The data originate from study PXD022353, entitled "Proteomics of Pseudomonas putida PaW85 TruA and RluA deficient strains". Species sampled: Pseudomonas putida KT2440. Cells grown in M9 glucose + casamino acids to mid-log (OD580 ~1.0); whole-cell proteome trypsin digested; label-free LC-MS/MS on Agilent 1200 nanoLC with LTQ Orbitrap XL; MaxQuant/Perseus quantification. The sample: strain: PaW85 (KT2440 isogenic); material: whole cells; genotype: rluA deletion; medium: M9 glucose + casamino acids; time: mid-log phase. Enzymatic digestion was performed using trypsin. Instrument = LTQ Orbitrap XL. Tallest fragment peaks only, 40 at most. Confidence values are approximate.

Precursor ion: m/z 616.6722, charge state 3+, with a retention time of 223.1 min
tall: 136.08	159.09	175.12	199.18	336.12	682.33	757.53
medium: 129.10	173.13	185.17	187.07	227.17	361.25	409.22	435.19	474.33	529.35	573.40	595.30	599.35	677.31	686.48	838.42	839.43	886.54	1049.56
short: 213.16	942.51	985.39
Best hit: N[Deamidated]GYVIEPSTEALVLTLK, fairly high
Mods: deamidation on N1 | Formula: C84H138N18O28 | Theoretical neutral mass: 1846.9928 Da | Bond coverage: 9 of 16 | Source protein: Glycosyl transferase (PP_1786, Q88LZ0) | Order not shown by the fragments: N1-Y3, I5-E6, P7-T9, T15-K17
Assignments:
- y1-H2O, 129.10
- imm Y, 136.08
- internal VI-CO, 185.17
- internal VI, 213.16
- b3, 336.12
- y3, 361.25
- b4, 435.19
- y4, 474.33
- y5, 573.40
- b6, 677.31
- y6, 686.48
- y7, 757.53
- y8, 886.54